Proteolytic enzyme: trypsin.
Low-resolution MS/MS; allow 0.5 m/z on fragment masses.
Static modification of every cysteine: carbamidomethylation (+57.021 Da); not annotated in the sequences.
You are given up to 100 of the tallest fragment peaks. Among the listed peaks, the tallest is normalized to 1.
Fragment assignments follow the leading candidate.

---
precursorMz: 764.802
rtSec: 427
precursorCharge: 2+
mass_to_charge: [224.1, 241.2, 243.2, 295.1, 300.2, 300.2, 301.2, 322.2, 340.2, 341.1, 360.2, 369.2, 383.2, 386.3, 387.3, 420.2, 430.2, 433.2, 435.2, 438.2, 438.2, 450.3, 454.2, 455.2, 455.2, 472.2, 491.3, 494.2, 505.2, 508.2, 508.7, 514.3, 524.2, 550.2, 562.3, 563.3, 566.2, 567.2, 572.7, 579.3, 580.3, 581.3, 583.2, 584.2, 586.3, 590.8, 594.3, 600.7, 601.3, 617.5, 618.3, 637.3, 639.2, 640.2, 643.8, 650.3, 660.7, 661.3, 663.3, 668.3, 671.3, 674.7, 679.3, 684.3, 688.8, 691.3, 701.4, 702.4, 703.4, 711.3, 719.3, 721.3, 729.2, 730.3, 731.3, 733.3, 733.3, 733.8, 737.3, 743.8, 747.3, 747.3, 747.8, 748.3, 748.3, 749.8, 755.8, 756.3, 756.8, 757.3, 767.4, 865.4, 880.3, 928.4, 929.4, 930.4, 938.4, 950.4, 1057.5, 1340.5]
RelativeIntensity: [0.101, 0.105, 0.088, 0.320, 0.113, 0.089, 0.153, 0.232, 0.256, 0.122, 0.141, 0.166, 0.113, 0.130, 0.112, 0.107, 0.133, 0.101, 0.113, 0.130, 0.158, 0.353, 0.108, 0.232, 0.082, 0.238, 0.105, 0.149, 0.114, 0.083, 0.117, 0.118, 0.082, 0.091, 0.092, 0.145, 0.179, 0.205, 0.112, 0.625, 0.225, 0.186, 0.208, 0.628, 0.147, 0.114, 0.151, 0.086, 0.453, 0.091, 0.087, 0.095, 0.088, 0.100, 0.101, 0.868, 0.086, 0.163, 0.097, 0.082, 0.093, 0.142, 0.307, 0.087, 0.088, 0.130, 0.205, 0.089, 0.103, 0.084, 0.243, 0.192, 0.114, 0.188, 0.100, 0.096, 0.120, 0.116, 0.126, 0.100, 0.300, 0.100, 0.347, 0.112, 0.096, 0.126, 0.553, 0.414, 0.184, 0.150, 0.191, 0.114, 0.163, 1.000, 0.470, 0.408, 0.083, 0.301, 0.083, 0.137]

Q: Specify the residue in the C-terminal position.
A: Arginine, R.

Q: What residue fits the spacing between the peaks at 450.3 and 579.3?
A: The gap amounts to 129.0; the matching residue is glutamate (E) at residue mass 129.0.

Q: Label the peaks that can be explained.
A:
322.2: y2
450.3: y3
579.3: y4
650.3: y5
383.2: y6^2
928.4: y7
1057.5: y8
643.8: y10^2
679.3: y11^2
243.2: b3
472.2: b5
601.3: b6
950.4: b9
433.2: y3-NH3
562.3: y4-NH3
1340.5: y11-NH3
340.2: b4-NH3
454.2: b5-H2O
455.2: b5-NH3
583.2: b6-H2O
584.2: b6-NH3
747.3: b7-NH3 or y6-H2O
755.8: prec-H2O^2
580.3: y4 M+1
929.4: y7 M+1

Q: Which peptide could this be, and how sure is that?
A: GNANDEYDAEQM[Oxidation]R
Certainty: firm